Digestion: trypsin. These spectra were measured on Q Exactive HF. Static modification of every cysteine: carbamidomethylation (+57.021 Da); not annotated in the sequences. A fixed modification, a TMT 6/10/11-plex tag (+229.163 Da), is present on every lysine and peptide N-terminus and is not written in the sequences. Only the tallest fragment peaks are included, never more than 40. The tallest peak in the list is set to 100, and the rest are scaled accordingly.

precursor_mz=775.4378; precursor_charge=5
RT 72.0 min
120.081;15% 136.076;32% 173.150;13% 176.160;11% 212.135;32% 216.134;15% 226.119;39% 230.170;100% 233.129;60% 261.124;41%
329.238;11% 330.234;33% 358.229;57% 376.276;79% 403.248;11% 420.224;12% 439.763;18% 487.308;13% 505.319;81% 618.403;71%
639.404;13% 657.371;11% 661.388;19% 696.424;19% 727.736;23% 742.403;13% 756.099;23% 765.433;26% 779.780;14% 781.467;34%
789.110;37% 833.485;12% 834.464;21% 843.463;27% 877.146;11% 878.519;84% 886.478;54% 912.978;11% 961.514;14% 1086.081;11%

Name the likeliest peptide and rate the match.
QPALGHPGQRPDKEPNLAYEPQLPYIEK
Confidence: probable

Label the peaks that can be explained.
imm. Y 136.076
int PQ 226.119
tag ion 230.170
int PY-CO 233.129
int PY 261.124
a(1) 330.234
b(1) 358.229
y(1) 376.276
y(5)++ 439.763
y(2)-H2O 487.308
y(2) 505.319
y(3) 618.403
b(4) 639.404
b(14)+++ 657.371
b(5) 696.424
b(16)+++ 727.736
b(12)++ 742.403
b(17)+++ 765.433
y(4) 781.467
b(18)+++ 789.110
b(6) 833.485
b(19)+++ 843.463
y(5) 878.519
b(20)+++ 886.478
b(22)+++ 961.514